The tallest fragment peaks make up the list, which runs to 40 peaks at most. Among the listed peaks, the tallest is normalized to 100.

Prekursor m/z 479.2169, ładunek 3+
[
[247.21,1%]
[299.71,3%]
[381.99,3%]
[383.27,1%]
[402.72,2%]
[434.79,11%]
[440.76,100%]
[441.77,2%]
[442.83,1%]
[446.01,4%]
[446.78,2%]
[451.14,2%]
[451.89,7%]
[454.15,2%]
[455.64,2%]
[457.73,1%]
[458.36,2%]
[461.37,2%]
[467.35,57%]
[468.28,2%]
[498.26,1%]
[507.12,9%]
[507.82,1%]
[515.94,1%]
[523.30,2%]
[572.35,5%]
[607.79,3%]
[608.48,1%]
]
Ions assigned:
454.15 y4
299.71 y6²⁺
451.89 y8²⁺
572.35 y10²⁺
607.79 b10-H2O²⁺
507.12 y9-H2O²⁺ or y9-NH3²⁺
Proposed peptides:
  EYLQHS[+79.9663]GSIHGK: likely
  EYLQHSGS[+79.9663]IHGK: unlikely
The doubt is over which residue is modified.
Observed mass: 1434.629 Da

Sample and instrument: Sampled organism(s): Arabidopsis thaliana. Sample details: material: guard cell protoplasts; extract: phosphopeptides (HAMMOC enrichment). Protease: trypsin. Recorded on LTQ Orbitrap. Fragments were measured at unit resolution, so match them within 0.5 m/z.